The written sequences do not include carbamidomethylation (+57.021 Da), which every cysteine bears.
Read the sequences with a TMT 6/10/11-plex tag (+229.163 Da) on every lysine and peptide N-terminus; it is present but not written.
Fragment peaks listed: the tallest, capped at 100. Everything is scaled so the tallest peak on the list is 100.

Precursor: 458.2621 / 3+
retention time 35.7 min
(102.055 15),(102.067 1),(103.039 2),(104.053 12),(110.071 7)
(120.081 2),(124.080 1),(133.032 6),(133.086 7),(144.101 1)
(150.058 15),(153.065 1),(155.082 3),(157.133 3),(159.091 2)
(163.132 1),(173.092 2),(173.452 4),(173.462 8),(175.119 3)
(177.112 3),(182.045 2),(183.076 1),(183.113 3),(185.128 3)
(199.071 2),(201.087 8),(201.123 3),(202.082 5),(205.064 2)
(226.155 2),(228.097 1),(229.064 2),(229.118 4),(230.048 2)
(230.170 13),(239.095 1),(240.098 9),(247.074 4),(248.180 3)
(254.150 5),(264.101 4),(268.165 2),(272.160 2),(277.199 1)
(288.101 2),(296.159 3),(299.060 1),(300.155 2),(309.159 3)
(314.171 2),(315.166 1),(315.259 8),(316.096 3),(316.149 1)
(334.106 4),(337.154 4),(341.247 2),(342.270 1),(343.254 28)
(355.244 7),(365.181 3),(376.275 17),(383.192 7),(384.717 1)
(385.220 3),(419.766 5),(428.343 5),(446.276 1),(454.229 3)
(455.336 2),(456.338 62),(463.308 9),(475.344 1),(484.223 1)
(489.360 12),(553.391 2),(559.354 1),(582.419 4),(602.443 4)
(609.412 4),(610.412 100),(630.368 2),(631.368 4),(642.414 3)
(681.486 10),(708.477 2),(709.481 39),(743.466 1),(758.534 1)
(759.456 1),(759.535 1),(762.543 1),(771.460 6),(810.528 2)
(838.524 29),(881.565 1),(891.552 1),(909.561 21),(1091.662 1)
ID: ILPGVEALSNM
Confidence: firm, 99%
Modifications: only the fixed ones | Explained intensity: 70% | Bonds covered: 9 of 10 | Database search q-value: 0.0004 | Protein's organism: Homo sapiens | Neutral mass: 1371.764 Da | Residues whose order the peaks leave open: L8-S9
Matched peaks:
102.055  E immonium
104.053  M immonium
150.058  y1
155.082  PG internal
157.133  AL-CO internal
173.092  EA-CO internal
183.076  EA-H2O internal
183.113  LS-H2O internal
185.128  AL internal
201.087  EA internal
201.123  LS internal
202.082  SN internal
229.118  VE internal
230.170  intact tag
247.074  y2-NH3
254.150  PGV internal
264.101  y2
268.165  LPG internal
272.160  ALS internal
296.159  EAL-H2O internal
300.155  VEA internal
314.171  EAL internal
315.166  LSN internal
315.259  a1
334.106  y3-NH3
343.254  b1
383.192  PGVE internal
428.343  a2
454.229  PGVEA internal
456.338  b2
553.391  b3
582.419  a4
610.412  b4
681.486  a5
709.481  b5
810.528  a6
838.524  b6
881.565  a7
891.552  b7-H2O
909.561  b7
1091.662  b9-H2O

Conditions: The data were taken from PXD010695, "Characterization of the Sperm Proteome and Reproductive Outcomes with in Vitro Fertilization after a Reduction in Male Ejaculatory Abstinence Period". The sample was prepared from Homo sapiens. Recorded for this sample: material: sperm from semen; clinical group: normal. Proteins were proteolysed with trypsin. For these measurements the instrument was Orbitrap Fusion and fragmentation was done by HCD.